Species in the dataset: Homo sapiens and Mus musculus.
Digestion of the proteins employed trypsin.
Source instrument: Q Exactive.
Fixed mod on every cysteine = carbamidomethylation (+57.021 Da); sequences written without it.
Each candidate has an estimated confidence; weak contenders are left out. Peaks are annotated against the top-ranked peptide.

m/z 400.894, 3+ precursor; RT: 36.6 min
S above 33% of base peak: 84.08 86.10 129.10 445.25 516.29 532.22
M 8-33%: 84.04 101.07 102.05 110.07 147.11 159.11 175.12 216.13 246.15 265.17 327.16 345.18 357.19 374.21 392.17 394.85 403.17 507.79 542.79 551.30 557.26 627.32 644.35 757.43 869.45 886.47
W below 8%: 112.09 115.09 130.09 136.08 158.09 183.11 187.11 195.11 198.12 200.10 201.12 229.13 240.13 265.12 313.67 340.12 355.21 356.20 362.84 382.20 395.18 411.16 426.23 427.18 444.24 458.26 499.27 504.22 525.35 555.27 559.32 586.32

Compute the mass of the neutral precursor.
With 1.00728 as the proton mass, (m/z − 1.00728) × 3 = 1199.660 Da.

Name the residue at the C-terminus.
Arginine (R).

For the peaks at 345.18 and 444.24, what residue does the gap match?
Difference 99.06, in line with valine (V) (residue mass 99.07).

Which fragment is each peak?
175.12 = y1 +R; 516.29 = y4 +INN; 757.43 = y6 +QL; 201.12 = b2 +SL; 345.18 = b4 +GS; 444.24 = b5 +V; 158.09 = y1-NH3; 183.11 = b2-H2O; 240.13 = b3-H2O; 327.16 = b4-H2O; 426.23 = b5-H2O; 555.27 = b6-NH3; 84.04 = immonium Q-NH3; 86.10 = immonium L/I; 101.07 = immonium Q; 112.09 = immonium R-NH3

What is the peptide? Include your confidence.
SLGSVQLINNR
Confidence: 0.90
Not ruled out: SLGSVLQINNR (confidence 0.10)
Two adjacent residues could be the other way round.
Probable co-eluting peptide: RMDEISDHAK (3+), giving 147.11 = y1; 355.21 = y3; 403.17 = b3; 532.22 = b4; 557.26 = y5